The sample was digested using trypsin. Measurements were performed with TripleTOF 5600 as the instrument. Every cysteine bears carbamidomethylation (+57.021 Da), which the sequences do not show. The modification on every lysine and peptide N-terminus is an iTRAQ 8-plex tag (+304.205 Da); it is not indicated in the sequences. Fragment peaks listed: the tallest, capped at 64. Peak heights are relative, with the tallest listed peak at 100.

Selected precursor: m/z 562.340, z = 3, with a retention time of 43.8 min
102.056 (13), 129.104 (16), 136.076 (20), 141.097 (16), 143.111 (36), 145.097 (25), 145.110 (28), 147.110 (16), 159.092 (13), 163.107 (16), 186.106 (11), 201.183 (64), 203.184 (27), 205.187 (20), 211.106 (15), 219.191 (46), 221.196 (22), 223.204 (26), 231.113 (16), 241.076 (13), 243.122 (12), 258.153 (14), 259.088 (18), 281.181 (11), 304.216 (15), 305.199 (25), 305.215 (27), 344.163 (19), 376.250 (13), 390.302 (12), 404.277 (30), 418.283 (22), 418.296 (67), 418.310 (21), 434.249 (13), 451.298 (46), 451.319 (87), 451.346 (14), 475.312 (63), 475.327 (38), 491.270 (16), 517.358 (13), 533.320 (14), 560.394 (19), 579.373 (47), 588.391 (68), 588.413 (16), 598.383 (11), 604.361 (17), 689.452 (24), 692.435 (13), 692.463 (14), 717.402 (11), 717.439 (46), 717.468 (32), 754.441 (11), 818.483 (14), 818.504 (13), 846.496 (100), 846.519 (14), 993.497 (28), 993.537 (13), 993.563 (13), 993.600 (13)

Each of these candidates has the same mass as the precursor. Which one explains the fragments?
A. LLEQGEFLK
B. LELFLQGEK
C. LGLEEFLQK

C, i.e. LGLEEFLQK. The counts of b and y ions that match are 2 for A, 2 for B and 9 for C.

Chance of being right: 99%
Annotated peaks: 451.319 is y1; 579.373 is y2; 692.463 is y3; 418.296 is b1; 475.312 is b2; 588.391 is b3; 717.439 is b4; 846.496 is b5; 993.563 is b6; 390.302 is a1; 689.452 is a4; 102.056 is immonium E